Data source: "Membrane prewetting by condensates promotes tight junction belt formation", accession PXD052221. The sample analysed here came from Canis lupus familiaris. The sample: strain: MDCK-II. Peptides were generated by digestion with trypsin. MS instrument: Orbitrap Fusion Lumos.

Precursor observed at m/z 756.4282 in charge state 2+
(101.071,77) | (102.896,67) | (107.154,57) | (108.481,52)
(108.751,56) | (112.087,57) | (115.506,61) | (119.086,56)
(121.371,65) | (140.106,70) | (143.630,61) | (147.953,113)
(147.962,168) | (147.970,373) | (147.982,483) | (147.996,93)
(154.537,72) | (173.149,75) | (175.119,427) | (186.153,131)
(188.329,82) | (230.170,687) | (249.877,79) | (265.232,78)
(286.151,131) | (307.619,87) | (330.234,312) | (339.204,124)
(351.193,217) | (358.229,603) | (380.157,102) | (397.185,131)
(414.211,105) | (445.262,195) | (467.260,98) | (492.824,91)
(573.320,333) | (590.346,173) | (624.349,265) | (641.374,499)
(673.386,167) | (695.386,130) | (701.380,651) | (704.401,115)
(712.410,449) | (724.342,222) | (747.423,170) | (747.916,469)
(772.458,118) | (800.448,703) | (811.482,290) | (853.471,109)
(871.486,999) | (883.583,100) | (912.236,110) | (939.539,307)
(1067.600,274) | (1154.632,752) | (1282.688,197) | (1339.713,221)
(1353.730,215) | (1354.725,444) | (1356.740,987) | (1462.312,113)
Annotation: 871.486 b6; 1154.632 y10; 800.448 b5; 230.170 tag ion; 701.380 b4; 358.229 b1; 641.374 y5; 747.916 precursor-NH3 2+; 712.410 y6; 175.119 y1; 573.320 b3; 330.234 a1; 939.539 y8; 811.482 y7; 1067.600 y9; 624.349 y5-NH3; 445.262 b2; 747.423 precursor-H2O 2+; 673.386 a4; 286.151 y2-NH3; 695.386 y6-NH3; 339.204 int PLQ; 772.458 a5; 853.471 b6-H2O; 414.211 y3-NH3; 467.260 int PLQQ; 101.071 imm. Q; 112.087 imm. R-NH3
Candidate peptides: {"(tmt)-QSQQVAPLQQR": 0.99}
PTMs: a TMT 6/10/11-plex tag on the N-terminus
Error: -0.0 ppm
Backbone bonds with an ion: 7 of 10
Stretches of unproven order: P7-Q10